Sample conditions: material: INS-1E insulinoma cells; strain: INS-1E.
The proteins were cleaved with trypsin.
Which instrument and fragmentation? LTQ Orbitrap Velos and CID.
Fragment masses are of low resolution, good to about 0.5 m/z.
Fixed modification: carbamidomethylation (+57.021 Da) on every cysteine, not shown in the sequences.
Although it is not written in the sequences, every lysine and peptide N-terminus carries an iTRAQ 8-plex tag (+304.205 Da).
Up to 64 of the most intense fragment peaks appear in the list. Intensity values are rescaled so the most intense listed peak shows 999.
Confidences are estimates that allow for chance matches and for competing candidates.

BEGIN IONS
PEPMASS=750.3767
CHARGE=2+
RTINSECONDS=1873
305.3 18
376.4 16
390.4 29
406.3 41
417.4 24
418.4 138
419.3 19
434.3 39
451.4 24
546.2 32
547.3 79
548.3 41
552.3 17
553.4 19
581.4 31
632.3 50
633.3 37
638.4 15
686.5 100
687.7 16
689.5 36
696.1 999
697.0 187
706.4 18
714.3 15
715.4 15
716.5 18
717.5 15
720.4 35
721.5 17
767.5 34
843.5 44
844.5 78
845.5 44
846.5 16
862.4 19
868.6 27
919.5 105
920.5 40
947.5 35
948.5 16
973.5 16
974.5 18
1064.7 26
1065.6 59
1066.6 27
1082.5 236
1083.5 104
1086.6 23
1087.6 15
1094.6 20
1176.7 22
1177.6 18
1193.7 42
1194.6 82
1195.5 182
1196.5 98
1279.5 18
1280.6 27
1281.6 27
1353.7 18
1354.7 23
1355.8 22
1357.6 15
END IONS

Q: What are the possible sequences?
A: IYGETPEACR (firm)

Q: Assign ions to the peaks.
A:
y9 1082.5
b1 418.4
y8 919.5
y9 iso1 1083.5
y7-H2O 844.5
y5 632.3
y7-H2O iso1 845.5
y3 406.3
y8 iso1 920.5
b4 767.5
b2 581.4
a1 390.4
b5 868.6
b7 1094.6
b1 iso1 419.3